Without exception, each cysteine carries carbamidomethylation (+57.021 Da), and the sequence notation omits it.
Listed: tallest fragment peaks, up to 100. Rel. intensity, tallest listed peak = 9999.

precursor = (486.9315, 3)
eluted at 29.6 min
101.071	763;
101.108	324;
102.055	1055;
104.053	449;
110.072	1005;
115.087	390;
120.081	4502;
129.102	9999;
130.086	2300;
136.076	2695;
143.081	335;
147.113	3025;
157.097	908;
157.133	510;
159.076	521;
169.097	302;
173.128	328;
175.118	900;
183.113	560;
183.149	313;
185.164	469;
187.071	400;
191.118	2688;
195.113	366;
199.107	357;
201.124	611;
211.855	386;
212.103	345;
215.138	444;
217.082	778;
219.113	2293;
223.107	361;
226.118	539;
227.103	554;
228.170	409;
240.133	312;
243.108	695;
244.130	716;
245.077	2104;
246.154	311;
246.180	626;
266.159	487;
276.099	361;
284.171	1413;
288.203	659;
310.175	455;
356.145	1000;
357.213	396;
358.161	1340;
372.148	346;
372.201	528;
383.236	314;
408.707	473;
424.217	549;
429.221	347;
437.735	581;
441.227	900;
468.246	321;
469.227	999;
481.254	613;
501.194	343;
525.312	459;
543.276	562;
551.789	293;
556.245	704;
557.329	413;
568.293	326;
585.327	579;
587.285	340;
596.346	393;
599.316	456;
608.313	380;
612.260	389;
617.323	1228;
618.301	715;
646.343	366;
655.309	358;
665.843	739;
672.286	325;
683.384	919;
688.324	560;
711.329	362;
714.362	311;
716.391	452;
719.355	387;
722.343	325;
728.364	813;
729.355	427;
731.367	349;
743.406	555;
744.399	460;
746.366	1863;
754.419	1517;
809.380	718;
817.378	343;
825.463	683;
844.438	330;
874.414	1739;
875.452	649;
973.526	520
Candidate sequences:
1. KDELVKEENQVK, 0.99
Modified residues: none; Error: +0.1 ppm; Explained intensity: 41%; Bond coverage: 9 of 11; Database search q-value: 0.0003; Observed mass: 1457.773 Da
Ion assignments:
101.07 → Imm-Q
101.11 → a1
102.06 → Imm-E
129.10 → y1-H2O
130.09 → y1-NH3
147.11 → y1
226.12 → b2-H2O
227.10 → b2-NH3
228.17 → y2-H2O
244.13 → b2
246.18 → y2
356.15 → b3-NH3
357.21 → b6++
358.16 → int. DEL
372.15 → int. ENQ
429.22 → y7-NH3++
437.74 → y7++
468.25 → b4-H2O
469.23 → b4-NH3
481.25 → p-NH3+++
501.19 → int. EENQ
543.28 → b9++
557.33 → a5
568.29 → b5-NH3
585.33 → b5
599.32 → y5-H2O
617.32 → y5
665.84 → y11++
728.36 → y6-H2O
746.37 → y6
973.53 → y8

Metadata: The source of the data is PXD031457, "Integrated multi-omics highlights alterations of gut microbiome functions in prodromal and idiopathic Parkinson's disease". Experimental condition: organism: human gut metagenome; material: feces. The digestion used trypsin. The mass spectrometer was Q Exactive HF.